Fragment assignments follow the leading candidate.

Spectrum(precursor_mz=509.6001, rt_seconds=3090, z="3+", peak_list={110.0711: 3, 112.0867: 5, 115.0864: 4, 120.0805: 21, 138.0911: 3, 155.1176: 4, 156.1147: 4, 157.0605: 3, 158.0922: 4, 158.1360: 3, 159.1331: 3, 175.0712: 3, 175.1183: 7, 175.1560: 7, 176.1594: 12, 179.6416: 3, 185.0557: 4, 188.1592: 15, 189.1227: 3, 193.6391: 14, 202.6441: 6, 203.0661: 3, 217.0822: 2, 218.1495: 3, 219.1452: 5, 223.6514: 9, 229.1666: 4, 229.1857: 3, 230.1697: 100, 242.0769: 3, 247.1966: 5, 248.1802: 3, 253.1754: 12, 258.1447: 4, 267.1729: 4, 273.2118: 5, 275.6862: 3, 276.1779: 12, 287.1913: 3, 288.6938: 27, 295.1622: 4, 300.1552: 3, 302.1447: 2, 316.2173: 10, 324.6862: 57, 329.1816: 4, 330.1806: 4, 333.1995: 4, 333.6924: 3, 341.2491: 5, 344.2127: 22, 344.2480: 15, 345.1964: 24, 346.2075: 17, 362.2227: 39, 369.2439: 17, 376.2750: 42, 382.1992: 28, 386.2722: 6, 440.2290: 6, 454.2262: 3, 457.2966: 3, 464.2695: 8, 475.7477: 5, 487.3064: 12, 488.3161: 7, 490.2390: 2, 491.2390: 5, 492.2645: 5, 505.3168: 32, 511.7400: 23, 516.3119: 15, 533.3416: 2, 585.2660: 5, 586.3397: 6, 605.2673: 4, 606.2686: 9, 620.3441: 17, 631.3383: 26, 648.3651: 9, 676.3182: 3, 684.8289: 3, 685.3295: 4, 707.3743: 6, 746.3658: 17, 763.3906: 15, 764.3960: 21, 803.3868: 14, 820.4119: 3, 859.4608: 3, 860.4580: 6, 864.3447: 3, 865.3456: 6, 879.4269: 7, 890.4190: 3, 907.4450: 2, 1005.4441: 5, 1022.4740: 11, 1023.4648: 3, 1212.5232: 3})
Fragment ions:
* 376.2750 = y1 +K[+229.1629]
* 505.3168 = y2 +E
* 620.3441 = y3 +D
* 707.3743 = y4 +S
* 764.3960 = y5 +G
* 879.4269 = y6 +D
* 386.2722 = b1 +[+229.1629]-R
* 193.6391 = b1^2
* 533.3416 = b2 +F
* 267.1729 = b2^2
* 648.3651 = b3 +N[+0.9840]
* 324.6862 = b3^2
* 763.3906 = b4 +D
* 382.1992 = b4^2
* 820.4119 = b5 +G
* 907.4450 = b6 +S
* 454.2262 = b6^2
* 1022.4740 = b7 +D
* 511.7400 = b7^2
* 487.3064 = y2-H2O
* 516.3119 = b2-NH3
* 631.3383 = b3-NH3
* 746.3658 = b4-NH3
* 803.3868 = b5-NH3
* 890.4190 = b6-NH3
* 1005.4441 = b7-NH3
* 175.0712 = internal SD-CO
* 185.0557 = internal SD-H2O
* 203.0661 = internal SD
* 112.0867 = imm(R-NH3)
* 120.0805 = imm(F)
* 230.1697 = whole tag
Candidate sequences:
* [+229.1629]-RFN[+0.9840]DGSDEK[+229.1629] (very strong)
Molecular formula: C59[13C]8H105N15[15N]2O23; Theoretical neutral mass: 1525.7778 Da; Precursor error: +0.4 ppm; Bonds covered: 8 of 8; Protein match: ATP synthase F(1) complex subunit alpha, mitochondrial (ATP5F1A, P25705); Protein's organism: Homo sapiens; Order taken from the database: none

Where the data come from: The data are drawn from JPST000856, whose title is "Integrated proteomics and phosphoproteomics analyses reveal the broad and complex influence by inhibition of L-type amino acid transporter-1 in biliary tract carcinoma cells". organism=Homo sapiens. Conditions of this sample: strain: KKU-213; material: biliary tract cancer cells; extract: whole proteome. Digest: trypsin. Measured on Q Exactive.